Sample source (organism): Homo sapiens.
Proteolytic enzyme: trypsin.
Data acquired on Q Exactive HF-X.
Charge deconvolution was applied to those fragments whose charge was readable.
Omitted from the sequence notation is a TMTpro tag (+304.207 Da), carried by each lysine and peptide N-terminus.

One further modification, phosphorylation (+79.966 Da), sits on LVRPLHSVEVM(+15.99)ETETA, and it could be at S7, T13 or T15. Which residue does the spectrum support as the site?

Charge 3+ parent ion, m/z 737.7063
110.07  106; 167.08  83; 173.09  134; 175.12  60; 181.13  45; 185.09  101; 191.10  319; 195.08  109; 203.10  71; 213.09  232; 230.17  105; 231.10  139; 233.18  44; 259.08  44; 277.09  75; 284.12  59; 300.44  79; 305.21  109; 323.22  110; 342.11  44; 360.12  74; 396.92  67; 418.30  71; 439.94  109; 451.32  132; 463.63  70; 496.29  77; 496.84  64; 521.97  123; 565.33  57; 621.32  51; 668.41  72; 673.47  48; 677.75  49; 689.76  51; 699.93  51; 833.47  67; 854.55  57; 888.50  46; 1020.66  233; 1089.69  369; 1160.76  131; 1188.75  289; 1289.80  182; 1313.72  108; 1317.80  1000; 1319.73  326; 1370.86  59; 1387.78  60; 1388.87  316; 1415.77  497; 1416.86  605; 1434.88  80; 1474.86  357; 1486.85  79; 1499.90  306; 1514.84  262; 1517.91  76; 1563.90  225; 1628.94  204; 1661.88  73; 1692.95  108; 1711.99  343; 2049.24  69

On the basis of b9+ at 1415.77, b10+ at 1514.84 and b11+ at 1661.88, the site that fits is S7, not T13. Putting the modification on S7 matches y2+ at 191.10, b9+ at 1415.77 and b10+ at 1514.84; putting it on T15 does not. Answer: S7 (LVRPLHS(+79.97)VEVM(+15.99)ETETA).

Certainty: 0.98
Fragment assignments: 110.07 is imm. H, 173.09 is y2-H2O+, 191.10 is y2+, 203.10 is int ET-CO, 213.09 is int ET-H2O, 231.10 is int ET, 259.08 is int M(+15.99)E-H2O, 277.09 is int M(+15.99)E, 305.21 is whole tag, 418.30 is b1+, 673.47 is b3+, 1020.66 is b6+, 1089.69 is b7-H3PO4+, 1188.75 is b8-H3PO4+, 1317.80 is b9-H3PO4+, 1387.78 is a9+, 1415.77 is b9+, 1416.86 is b10-H3PO4+, 1486.85 is a10+, 1514.84 is b10+, 1563.90 is b11-H3PO4+, 1661.88 is b11+, 1692.95 is b12-H3PO4+